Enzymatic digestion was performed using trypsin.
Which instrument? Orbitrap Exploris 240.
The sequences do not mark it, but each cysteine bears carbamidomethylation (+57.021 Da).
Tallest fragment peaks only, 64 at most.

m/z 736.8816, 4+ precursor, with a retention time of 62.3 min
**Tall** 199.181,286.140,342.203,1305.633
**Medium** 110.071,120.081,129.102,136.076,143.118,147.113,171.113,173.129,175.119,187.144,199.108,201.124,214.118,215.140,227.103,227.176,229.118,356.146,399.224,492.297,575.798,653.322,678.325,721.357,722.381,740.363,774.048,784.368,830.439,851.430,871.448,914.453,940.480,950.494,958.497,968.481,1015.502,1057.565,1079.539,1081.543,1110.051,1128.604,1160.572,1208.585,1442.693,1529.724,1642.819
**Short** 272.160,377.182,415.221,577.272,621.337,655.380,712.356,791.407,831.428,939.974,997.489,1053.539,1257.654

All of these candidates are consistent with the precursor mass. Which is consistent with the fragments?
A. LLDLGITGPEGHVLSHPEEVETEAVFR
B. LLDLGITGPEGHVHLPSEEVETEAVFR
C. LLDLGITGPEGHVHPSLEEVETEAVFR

Candidate A.

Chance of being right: 99%
Labelled peaks: 175.119 y1; 492.297 y4; 621.337 y5; 722.381 y6; 851.430 y7; 950.494 y8; 1079.539 y9; 1208.585 y10; 1305.633 y11; 653.322 y11 2+; 1442.693 y12; 1529.724 y13; 1642.819 y14; 871.448 y15 2+; 939.974 y16 2+; 968.481 y17 2+; 1081.543 y19 2+; 721.357 y19 3+; 1110.051 y20 2+; 740.363 y20 3+; 1160.572 y21 2+; 774.048 y21 3+; 227.176 b2; 342.203 b3; 199.181 a2; 143.118 int(LG-CO); 171.113 int(LG); 173.129 int(LS-CO); 187.144 int(IT-CO); 199.108 int(PE-CO); 201.124 int(LS); 215.140 int(IT); 227.103 int(PE); 229.118 int(LD); 272.160 int(GIT); 286.140 int(DLG); 356.146 int(PEE); 399.224 int(LDLG); 110.071 Imm-H; 120.081 Imm-F; 940.480 y16 2+ isotope